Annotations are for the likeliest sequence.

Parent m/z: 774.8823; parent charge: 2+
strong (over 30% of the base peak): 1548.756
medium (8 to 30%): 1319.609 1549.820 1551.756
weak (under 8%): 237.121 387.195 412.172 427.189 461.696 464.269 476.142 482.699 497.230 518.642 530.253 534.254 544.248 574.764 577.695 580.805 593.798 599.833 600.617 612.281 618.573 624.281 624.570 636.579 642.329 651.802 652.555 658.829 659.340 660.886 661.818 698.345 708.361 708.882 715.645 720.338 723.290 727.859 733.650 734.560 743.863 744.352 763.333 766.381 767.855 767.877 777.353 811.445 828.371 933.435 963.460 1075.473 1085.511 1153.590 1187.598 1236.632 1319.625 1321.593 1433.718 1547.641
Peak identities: 427.189 y4, 698.345 y7, 811.445 y8, 1085.511 y10, 1319.609 y12, 464.269 b4, 624.281 b5, 658.829 b12^2, 708.361 b13^2, 534.254 y10-H2O^2, 651.802 y12-NH3^2, 720.338 b6-H2O, 766.381 precursor-NH3^2, 1548.756 precursor
Proposed sequence: TKPHC[Carbamidomethyl]NIGTIGHVD
Confidence: confident
Monoisotopic mass: 1547.7515 Da; Matched intensity: 54%; Backbone bonds with an ion: 8 of 13; Protein match: Elongation factor Tu (tufA, Q99QM0); Measured neutral mass: 1547.750 Da; Order not shown by the fragments: T1-K2, P3-H4, G8-I10, G11-H12

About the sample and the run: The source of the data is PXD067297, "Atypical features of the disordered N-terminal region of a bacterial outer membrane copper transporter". The sample was sourced from Caulobacter vibrioides NA1000. Sample conditions: strain: NA1000; medium: PYE. Protease for the digest: trypsin. The instrument used was timsTOF Pro.